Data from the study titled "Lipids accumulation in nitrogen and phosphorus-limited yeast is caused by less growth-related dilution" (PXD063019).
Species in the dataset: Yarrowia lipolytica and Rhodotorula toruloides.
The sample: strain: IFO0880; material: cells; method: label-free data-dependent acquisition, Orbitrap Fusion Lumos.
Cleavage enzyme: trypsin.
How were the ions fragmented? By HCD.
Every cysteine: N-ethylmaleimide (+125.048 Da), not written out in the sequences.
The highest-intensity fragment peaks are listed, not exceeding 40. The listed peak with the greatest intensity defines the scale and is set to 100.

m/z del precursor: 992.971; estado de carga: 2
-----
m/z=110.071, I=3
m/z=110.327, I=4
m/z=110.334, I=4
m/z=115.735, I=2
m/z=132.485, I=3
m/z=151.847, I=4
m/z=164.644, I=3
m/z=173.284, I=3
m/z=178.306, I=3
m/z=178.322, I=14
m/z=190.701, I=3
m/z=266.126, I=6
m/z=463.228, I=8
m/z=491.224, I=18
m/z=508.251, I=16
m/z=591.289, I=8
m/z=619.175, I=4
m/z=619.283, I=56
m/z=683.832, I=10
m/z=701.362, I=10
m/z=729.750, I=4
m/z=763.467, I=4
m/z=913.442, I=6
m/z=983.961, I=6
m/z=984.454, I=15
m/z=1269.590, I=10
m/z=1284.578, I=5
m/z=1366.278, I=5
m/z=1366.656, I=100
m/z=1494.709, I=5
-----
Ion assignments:
- 701.362: y7
- 913.442: y9
- 1269.590: y13
- 1366.656: y14
- 683.832: y14++
- 1494.709: y15
- 491.224: b4
- 619.283: b5
- 1284.578: b12
- 463.228: a4
- 591.289: a5
- 983.961: parent-H2O++
- 984.454: parent-NH3++
- 266.126: internal HQ
- 508.251: internal LEHQ
- 110.071: imm(H)
Match: [Gln->pyro-Glu]-QLEHQPPASTPDSSPSPAR
How sure: 0.90
Alternative assignments: none in contention
Molecular formula: C84H129N25O31; Explained intensity: 83%; Bonds covered: 5 of 18; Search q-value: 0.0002; Species: Rhodotorula toruloides; Neutral mass: 1983.927 Da